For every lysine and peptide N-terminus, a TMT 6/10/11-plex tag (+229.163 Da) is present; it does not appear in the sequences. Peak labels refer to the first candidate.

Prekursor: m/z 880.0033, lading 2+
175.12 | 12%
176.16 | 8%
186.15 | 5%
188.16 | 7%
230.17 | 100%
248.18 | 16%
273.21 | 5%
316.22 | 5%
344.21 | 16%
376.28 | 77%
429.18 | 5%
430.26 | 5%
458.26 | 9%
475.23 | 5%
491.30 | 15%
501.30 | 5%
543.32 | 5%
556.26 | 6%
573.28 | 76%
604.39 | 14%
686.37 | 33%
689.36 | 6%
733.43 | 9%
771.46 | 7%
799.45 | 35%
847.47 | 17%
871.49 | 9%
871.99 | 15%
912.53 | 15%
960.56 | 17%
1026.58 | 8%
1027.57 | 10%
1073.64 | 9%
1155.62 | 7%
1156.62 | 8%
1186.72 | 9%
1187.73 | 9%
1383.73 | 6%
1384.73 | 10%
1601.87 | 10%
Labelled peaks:
* 376.28 = y1 +K
* 491.30 = y2 +D
* 604.39 = y3 +L
* 733.43 = y4 +E
* 847.47 = y5 +N
* 960.56 = y6 +L
* 1073.64 = y7 +L
* 1186.72 = y8 +L
* 344.21 = b1 +N
* 458.26 = b2 +N
* 573.28 = b3 +D
* 686.37 = b4 +L
* 799.45 = b5 +L
* 912.53 = b6 +L
* 1026.58 = b7 +N
* 1155.62 = b8 +E
* 1383.73 = b10 +LD
* 556.26 = b3-17
* 316.22 = a1
* 430.26 = a2
* 771.46 = a5
* 871.49 = precursor-17^2+
* 230.17 = tag ion
* 871.99 = precursor-17^2+ 13C
* 1156.62 = b8 13C
* 1187.73 = y8 13C
* 1384.73 = b10 13C
Suggested sequence: NNDLLLNELDK, probability 99%
Formula: C71[13C]8H133N17[15N]2O25
Mass error: -0.5 ppm
Intensity explained: 85%
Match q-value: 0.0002
Taxon: Drosophila melanogaster
Precursor neutral mass: 1757.992 Da
Residues whose order the peaks leave open: none

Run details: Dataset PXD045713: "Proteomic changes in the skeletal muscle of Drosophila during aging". Derived from Drosophila melanogaster. Sample details: run type: fraction series; strain: w1118; material: thorax (skeletal muscle), male; mixed conditions: age 1 week and 8 weeks; fraction: 11. For digestion, trypsin was used. Spectra were recorded on Orbitrap Fusion using HCD fragmentation.